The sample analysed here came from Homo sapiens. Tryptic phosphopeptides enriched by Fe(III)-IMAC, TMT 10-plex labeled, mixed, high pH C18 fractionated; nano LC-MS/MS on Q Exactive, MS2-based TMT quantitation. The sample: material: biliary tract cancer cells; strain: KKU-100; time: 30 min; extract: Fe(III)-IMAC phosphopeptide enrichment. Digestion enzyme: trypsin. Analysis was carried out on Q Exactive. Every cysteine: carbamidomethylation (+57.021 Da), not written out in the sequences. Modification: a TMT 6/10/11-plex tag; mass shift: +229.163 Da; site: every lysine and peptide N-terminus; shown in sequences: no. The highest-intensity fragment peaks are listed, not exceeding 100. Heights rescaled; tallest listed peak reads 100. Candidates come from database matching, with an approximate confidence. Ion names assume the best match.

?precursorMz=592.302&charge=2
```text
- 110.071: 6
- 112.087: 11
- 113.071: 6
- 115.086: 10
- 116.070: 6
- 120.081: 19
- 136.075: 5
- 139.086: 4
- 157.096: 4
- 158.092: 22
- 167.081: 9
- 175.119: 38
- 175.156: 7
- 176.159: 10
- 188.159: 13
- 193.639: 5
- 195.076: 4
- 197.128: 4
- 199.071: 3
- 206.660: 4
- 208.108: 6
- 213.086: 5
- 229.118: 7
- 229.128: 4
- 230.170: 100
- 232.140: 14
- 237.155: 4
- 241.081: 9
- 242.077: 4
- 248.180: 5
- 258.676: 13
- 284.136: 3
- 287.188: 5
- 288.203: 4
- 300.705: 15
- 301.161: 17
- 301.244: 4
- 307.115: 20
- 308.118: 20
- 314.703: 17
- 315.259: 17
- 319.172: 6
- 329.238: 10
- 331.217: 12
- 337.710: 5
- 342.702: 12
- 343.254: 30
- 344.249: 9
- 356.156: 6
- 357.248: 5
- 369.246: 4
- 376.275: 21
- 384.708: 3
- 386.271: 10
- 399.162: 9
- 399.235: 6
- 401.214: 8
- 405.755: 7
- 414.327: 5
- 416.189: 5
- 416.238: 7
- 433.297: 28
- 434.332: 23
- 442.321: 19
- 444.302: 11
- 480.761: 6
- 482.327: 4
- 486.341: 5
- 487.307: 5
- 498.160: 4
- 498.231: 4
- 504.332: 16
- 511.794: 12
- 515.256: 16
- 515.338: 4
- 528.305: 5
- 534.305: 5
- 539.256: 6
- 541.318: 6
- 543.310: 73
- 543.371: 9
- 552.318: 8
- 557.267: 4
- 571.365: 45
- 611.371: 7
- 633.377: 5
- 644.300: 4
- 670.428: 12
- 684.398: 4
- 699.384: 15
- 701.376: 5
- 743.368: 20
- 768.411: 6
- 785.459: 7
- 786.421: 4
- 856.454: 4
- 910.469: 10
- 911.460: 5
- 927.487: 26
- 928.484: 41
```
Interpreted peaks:
y1 +R: 175.119
y2 +G: 232.140
b1 +L: 343.254
b2 +V: 442.321
b3 +E: 571.365
b4 +V: 670.428
b5 +D: 785.459
y1-NH3: 158.092
y3-H3PO4: 301.161
y4-H3PO4: 416.189
y5-H3PO4: 515.256
y6-H3PO4: 644.300
y7-H3PO4: 743.368
a1: 315.259
a2: 414.327
a3: 543.371
parent-H3PO4²⁺: 543.310
R-NH3 immonium: 112.087
intact tag: 230.170
Putative peptide: LVEVDS(ph)GR
Conf.: confident, 99%
Alternative assignments: none
Formula: C44[13C]4H84N12[15N]O19P
Species: Homo sapiens
Order not shown by the fragments: none